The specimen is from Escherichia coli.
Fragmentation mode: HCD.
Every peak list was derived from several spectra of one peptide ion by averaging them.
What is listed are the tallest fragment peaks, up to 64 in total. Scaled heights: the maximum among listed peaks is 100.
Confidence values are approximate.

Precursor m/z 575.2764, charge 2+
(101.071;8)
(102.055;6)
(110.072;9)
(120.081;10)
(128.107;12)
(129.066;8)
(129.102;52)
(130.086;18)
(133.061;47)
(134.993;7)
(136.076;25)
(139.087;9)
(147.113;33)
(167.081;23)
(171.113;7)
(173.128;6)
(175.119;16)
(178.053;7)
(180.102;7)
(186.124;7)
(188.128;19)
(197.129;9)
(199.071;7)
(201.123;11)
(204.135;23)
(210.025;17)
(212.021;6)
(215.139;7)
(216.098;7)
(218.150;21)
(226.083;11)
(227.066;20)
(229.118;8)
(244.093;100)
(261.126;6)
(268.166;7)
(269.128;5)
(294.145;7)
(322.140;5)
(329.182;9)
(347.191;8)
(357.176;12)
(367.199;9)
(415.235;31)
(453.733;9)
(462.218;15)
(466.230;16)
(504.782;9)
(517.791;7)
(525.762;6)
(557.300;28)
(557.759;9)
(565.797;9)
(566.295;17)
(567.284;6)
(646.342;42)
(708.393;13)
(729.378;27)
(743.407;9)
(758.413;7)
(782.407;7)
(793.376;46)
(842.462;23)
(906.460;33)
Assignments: 101.071 [imm Q]; 102.055 [imm E]; 129.102 [y1-H2O+]; 130.086 [y1-NH3+]; 147.113 [y1+]; 201.123 [y2-NH3+]; 216.098 [a2+]; 218.150 [y2+]; 226.083 [b2-H2O+]; 227.066 [b2-NH3+]; 229.118 [int. LD]; 244.093 [b2+]; 261.126 [int. IM(+15.99)]; 329.182 [a3+]; 347.191 [y3+]; 357.176 [b3+]; 453.733 [y8++]; 462.218 [y4+]; 646.342 [y6+]; 729.378 [y7-CH4SO+]; 793.376 [y7+]; 842.462 [y8-CH4SO+]; 906.460 [y8+]
Sequence: DQIM(+15.99)ALDEAK
Certainty: very strong, 99%
Lower-ranked matches: none
Formula: C47H80N12O19S
Theoretical neutral mass: 1148.5383 Da
Intensity explained: 51%
Bonds covered: 7 of 9